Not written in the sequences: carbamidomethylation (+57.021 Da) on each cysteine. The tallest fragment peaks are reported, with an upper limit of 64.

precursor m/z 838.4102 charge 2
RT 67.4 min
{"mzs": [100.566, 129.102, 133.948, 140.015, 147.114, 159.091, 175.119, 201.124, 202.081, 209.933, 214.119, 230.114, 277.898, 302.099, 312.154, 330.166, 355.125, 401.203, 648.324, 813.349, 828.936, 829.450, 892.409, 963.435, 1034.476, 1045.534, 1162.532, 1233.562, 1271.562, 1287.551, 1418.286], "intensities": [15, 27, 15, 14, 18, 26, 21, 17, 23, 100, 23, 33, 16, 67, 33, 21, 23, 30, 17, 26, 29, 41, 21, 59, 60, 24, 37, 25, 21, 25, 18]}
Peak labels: 175.12 y1 +R, 648.32 y6, 892.41 y8 +ED, 963.44 y9 +A, 1034.48 y10 +A, 1162.53 y11 +Q, 1233.56 y12 +A, 201.12 b2 +IS, 330.17 b3 +E, 312.15 b3-H2O, 302.10 internal EDG, 401.20 internal SELA
Candidates:
#1 ISELAQAAEDGSLESR, very high
Intensity explained: 44%
Bond coverage: 9 of 15
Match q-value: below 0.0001
Taxon: Liquorilactobacillus hordei
Observed mass: 1674.806 Da

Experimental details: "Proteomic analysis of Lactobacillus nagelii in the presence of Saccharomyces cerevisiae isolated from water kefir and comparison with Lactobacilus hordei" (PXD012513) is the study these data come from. Sample details: organism: Liquorilactobacillus hordei; strain: TMW 1.1822; material: whole culture cells; treatment: none (single culture); time: 10 hour; medium: water kefir medium. Digestion of the proteins employed trypsin. Spectra were recorded on Q Exactive HF using HCD fragmentation.